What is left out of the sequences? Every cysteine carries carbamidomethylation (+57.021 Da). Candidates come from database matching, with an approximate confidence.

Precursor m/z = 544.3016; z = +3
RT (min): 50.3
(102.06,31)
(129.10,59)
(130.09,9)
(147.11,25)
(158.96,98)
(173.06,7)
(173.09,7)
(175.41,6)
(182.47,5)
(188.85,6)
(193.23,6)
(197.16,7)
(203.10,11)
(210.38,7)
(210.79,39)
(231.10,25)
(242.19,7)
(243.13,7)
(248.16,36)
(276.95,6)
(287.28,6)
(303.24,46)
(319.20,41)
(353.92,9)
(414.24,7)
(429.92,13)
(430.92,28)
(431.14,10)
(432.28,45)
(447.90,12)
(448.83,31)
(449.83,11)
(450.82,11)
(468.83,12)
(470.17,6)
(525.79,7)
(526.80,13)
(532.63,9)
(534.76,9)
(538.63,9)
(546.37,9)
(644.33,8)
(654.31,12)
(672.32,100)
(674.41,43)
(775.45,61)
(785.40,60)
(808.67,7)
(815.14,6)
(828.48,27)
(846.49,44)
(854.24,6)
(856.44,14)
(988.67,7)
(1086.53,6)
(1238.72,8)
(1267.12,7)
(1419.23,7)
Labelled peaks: 147.11 [y1] | 248.16 [y2] | 319.20 [y3] | 432.28 [y4] | 674.41 [y6] | 775.45 [y7] | 846.49 [y8] | 242.19 [b2] | 414.24 [b4] | 672.32 [b6] | 785.40 [b7] | 856.44 [b8] | 1086.53 [b10] | 129.10 [y1-H2O] | 130.09 [y1-NH3] | 828.48 [y8-H2O] | 654.31 [b6-H2O] | 534.76 [b10-H2O 2+] | 644.33 [a6] | 538.63 [parent-NH3 3+] | 173.06 [GD internal] | 173.09 [AT internal] | 203.10 [TE-CO internal] | 231.10 [TE internal] | 243.13 [EL internal] | 431.14 [GDEE internal] | 102.06 [imm. E]
Best hit: KLGDEELATEILATK - 0.99
Mods: none
Formula: C71H123N17O26
Mass error: +0.3 ppm
Matched intensity: 62%
Cleavages seen: 11 of 14
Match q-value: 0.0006
From protein: Large ribosomal subunit protein uL29 (rpmC, P73312)
Residues: 11-25
Taxon: Synechocystis sp.
Stretches of unproven order: K1-L2, G3-D4

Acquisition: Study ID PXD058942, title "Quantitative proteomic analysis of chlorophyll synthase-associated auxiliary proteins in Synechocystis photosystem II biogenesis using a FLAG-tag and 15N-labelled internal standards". Organism(s): Synechocystis sp. PCC 6803. The study examines how chlorophyll synthase (ChlG) associates with Ycf39 and the high-light-inducible proteins HliC and HliD during photosystem II biogenesis in Synechocystis. FLAG-tagged ChlG complexes were pulled down from thylakoid membranes and quantified by mass spectrometry against 15N-labelled artificial protein standards. The deposited runs are two replicate pulldowns from the HliC knock-out strain after a shift to high light. Experimental condition: strain: FLAG-ChlG/ΔchlG/ΔhliC; genotype: FLAG-tagged ChlG, chlG deletion, hliC knockout; material: thylakoid membranes; treatment: high light (300 µmol photons m-2 s-1); time: 2 h high light; medium: BG11; extract: anti-FLAG pulldown of FLAG-ChlG complexes. Proteolysis was carried out with trypsin. Instrument for these spectra: Q Exactive HF.